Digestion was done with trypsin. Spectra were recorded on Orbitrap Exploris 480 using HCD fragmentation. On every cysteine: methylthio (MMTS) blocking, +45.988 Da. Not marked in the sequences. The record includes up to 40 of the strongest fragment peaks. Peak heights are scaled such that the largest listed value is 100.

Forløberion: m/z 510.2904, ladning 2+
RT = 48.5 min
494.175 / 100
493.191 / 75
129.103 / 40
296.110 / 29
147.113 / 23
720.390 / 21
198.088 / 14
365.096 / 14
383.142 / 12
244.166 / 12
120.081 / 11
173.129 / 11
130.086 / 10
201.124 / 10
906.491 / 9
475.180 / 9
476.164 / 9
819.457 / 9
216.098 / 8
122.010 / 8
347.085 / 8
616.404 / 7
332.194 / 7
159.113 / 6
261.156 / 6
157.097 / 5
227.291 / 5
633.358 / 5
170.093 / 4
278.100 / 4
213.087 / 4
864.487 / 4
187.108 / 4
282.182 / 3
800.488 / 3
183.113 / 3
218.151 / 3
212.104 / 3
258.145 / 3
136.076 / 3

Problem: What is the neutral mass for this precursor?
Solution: 1018.566 Da, where the mass equals 2 times (m/z − 1.00728).

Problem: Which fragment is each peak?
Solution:
  129.10 y1-H2O
  130.09 y1-NH3
  147.11 y1
  173.13 a2
  183.11 b2-H2O
  187.11 y2-NH3
  201.12 b2
  261.16 y3
  282.18 b3-H2O
  332.19 y4
  633.36 y7
  720.39 y8
  819.46 y9
  906.49 y10

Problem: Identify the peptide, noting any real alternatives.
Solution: LSVSSTIAGGK, probability 0.99

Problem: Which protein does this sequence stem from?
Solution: Cellulose synthase A catalytic subunit 3 [UDP-forming] (CESA3, Q941L0), residues 155 to 165; it is shared, with other genes numbering 1.